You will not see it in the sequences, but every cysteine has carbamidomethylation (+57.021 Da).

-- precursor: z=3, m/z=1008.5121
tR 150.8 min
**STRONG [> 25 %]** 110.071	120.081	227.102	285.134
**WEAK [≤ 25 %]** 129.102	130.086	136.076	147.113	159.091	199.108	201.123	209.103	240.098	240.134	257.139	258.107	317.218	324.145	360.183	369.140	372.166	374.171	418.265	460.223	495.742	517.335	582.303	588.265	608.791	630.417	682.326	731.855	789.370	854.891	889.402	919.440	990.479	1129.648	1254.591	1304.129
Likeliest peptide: HFSPIHAEAPEFVDMSVEQEILVTGIK [confident, 99%]
PTMs: none | Calculated mass: 3022.5110 Da | Error: +1.1 ppm | Matched intensity: 89% | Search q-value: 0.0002 | Protein match: ATP synthase subunit beta (bma-atp-2, A0A0H5SQ34) | Species: Brugia malayi | Neutral mass: 3022.514 Da
Peak assignments:
  110.071 Imm-H
  120.081 Imm-F
  129.102 y1-H2O
  130.086 y1-NH3
  147.113 y1
  199.108 internal PE-CO
  201.123 y4-NH3^2
  209.103 internal HA
  227.102 internal PE
  240.098 internal EQ-H2O
  257.139 a2
  258.107 internal EQ
  285.134 b2
  317.218 y3
  360.183 b6^2
  372.166 b3
  374.171 internal PEF
  418.265 y4
  460.223 b8^2
  495.742 b9^2
  517.335 y5
  582.303 b5
  588.265 internal PEFVD
  608.791 b11^2
  630.417 y6
  682.326 b12^2
  731.855 b13^2
  789.370 b14^2
  854.891 b15^2
  889.402 b16-H2O^2
  919.440 b8
  990.479 b9
  1129.648 y10

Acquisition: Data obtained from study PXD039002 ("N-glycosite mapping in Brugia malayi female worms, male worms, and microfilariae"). The sample under study is from Brugia malayi. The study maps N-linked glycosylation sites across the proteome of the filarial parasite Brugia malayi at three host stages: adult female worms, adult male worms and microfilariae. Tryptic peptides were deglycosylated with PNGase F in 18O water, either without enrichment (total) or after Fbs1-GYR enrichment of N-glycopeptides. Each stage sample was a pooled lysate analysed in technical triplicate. Experimental condition: material: microfilariae; time: microfilariae; treatment: PNGase F deglycosylation in 18O water; extract: total tryptic peptides (no enrichment). The protease here was trypsin. The peptide ions were fragmented by HCD; the mass spectrometer was Q Exactive.